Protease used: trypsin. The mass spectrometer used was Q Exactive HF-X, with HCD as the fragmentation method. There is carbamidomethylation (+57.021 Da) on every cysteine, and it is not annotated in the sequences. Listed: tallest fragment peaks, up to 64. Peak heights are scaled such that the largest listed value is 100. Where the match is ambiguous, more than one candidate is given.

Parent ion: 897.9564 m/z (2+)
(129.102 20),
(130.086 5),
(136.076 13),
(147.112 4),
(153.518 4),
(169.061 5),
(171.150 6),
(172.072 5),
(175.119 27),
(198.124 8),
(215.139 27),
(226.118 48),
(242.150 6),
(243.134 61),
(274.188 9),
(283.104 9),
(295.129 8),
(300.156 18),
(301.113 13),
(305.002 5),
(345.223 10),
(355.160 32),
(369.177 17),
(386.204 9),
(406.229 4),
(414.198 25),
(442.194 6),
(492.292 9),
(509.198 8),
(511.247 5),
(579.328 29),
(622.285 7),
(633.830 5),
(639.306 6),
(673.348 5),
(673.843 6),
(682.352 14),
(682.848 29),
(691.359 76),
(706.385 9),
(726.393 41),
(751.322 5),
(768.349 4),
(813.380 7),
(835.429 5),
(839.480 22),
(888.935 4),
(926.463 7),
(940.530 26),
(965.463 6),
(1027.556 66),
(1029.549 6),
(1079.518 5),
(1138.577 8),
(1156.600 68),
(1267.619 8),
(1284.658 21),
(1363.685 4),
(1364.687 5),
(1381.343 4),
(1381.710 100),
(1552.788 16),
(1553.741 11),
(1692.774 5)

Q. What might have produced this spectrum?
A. IEGNPQESTLFSFAVR (near certain, 99%)

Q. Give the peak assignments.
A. 172.072 is int(GN), 175.119 is y1, 198.124 is int(PQ-CO), 215.139 is a2, 226.118 is int(PQ), 243.134 is b2, 274.188 is y2, 283.104 is int(EGN-H2O), 300.156 is b3, 301.113 is int(EGN), 345.223 is y3, 355.160 is int(PQE), 386.204 is a4, 414.198 is b4, 442.194 is int(PQES), 492.292 is y4, 511.247 is b5, 579.328 is y5, 622.285 is b6-NH3, 633.830 is y11-H2O++, 639.306 is b6, 682.352 is y12-H2O++, 682.848 is y12-NH3++, 691.359 is y12++, 726.393 is y6, 751.322 is b7-NH3, 768.349 is b7, 839.480 is y7, 940.530 is y8, 1027.556 is y9, 1156.600 is y10, 1284.658 is y11, 1364.687 is y12-NH3, 1381.710 is y12, 1552.788 is y14

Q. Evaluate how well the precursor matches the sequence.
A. The theoretical m/z is 897.9547, which gives an error of +1.9 ppm.

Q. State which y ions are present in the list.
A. y1, y2, y3, y4, y5, y6, y7, y8, y9, y10, y11, y12 and y14.